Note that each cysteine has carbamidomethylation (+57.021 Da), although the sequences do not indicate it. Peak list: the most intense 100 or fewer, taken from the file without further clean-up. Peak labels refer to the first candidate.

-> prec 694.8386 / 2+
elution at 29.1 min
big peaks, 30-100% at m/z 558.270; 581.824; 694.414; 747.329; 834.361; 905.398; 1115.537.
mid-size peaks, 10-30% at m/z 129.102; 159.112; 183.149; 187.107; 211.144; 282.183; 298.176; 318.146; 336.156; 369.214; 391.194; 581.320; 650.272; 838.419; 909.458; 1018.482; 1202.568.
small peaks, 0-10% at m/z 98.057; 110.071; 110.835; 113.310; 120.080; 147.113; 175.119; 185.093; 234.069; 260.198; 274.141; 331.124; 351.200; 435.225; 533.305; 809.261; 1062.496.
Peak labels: 175.12 = y1 +R, 391.19 = y3 +ES, 650.27 = y6 +SGD, 747.33 = y7 +P, 834.36 = y8 +S, 905.40 = y9 +A, 1018.48 = y10 +L, 1115.54 = y11 +P, 558.27 = y11^2+, 1202.57 = y12 +S, 187.11 = b2 +SV, 274.14 = b3 +S, 159.11 = a2, 183.15 = internal PL-CO, 185.09 = internal SP, 211.14 = internal PL, 282.18 = internal PLA, 298.18 = internal SPL, 369.21 = internal SPLA
Ranking:
1) SVSPLASPSGDESR (99%)
Modifications: none
Calculated mass: 1387.6579 Da
Intensity explained: 67%
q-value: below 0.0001
Source protein: Bromodomain-containing protein (TGME49_214240, S8EW24)
Location: 1867-1880
Organism: Toxoplasma gondii
Residues the ladder does not order: S1-V2, S9-D11, E12-S13

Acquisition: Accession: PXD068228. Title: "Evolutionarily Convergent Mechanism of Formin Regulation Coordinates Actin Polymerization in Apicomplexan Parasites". The sample comes from Toxoplasma gondii ME49. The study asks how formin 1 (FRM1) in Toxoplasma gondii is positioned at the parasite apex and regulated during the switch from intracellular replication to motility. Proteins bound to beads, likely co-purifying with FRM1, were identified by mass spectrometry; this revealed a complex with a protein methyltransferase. Sample details: strain: ME49; extract: in-gel tryptic digest. Digestion protease: trypsin. Acquisition was done on Orbitrap Eclipse.